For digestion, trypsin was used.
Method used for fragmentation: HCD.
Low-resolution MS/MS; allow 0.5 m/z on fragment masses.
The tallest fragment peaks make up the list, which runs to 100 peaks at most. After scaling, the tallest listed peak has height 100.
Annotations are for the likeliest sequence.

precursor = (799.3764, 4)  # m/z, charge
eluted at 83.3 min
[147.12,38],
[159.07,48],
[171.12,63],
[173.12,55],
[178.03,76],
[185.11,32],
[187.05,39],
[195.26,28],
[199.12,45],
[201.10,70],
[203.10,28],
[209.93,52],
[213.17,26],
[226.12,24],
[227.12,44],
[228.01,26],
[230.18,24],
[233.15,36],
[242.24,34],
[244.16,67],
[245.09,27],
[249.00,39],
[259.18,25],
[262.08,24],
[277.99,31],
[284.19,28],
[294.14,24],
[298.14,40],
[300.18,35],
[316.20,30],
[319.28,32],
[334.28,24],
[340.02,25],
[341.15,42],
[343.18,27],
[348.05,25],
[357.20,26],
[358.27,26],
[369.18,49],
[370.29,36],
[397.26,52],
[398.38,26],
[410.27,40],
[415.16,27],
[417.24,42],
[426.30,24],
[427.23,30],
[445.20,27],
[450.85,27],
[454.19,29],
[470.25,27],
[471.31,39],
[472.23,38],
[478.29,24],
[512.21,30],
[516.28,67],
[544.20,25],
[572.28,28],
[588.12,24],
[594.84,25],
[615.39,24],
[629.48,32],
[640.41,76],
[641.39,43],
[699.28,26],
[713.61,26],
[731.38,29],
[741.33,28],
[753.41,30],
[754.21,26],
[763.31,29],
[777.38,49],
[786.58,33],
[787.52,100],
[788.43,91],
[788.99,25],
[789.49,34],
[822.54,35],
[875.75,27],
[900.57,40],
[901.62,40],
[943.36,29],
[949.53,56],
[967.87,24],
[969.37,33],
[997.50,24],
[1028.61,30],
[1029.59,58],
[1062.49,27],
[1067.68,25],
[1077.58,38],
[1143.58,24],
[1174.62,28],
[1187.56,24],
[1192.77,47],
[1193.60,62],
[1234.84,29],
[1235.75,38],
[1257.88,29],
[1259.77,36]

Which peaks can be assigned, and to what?
147.12 is y1, 319.28 is y3, 777.38 is y7, 1077.58 is y10, 763.31 is y14^2+, 969.37 is y18^2+, 244.16 is b2, 341.15 is b3, 171.12 is b3^2+, 470.25 is b4, 787.52 is b7, 900.57 is b8, 450.85 is b8^2+, 1028.61 is b9, 1143.58 is b10, 572.28 is b10^2+, 629.48 is b11^2+, 226.12 is b2-H2O, 640.41 is b6 or y6

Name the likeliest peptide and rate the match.
KDPEGLFLQDNIVAEFSVDENGHM(ox)CATAK
Estimated probability: 95%
Lower-ranked matches: none in contention